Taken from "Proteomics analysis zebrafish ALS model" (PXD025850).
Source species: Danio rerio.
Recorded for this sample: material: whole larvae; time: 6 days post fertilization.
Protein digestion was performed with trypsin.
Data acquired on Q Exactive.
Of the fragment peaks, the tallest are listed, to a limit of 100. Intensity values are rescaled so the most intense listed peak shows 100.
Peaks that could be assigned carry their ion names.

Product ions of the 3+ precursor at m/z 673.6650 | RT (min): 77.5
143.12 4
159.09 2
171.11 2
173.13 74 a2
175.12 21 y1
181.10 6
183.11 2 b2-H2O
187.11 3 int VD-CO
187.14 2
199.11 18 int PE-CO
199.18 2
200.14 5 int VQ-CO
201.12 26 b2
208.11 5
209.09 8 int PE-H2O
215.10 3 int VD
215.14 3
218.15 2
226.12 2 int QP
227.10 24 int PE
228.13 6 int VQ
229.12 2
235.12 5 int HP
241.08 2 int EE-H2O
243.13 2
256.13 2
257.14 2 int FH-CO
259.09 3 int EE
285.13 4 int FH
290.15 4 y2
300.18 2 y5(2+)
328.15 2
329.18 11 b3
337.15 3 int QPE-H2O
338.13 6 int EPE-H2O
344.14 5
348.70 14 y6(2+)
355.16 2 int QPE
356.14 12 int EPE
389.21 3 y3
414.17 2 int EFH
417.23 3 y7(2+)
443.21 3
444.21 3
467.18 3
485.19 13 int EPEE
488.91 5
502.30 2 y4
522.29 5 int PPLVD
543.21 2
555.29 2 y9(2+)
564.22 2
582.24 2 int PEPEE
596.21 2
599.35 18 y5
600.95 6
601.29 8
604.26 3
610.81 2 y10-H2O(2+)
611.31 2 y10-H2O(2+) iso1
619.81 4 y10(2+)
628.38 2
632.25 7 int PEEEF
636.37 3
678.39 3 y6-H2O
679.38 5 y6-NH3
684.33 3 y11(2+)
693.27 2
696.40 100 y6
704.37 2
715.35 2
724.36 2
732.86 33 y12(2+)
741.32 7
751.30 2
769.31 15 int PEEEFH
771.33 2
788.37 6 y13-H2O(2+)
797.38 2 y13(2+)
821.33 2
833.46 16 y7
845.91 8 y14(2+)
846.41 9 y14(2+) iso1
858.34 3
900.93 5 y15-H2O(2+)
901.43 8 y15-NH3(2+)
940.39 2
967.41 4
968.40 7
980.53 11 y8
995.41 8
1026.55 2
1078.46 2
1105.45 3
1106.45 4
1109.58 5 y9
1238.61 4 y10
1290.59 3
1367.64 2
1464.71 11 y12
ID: TVQPEPEEEFHPPLVDR, high
Calculated monoisotopic mass: 2017.9745 Da
Protein: Titin isoform X1 (ttn.1, A0AC58GHJ4)
Position in protein: 9016-9032
Taxon: Danio rerio
Observed mass: 2017.973 Da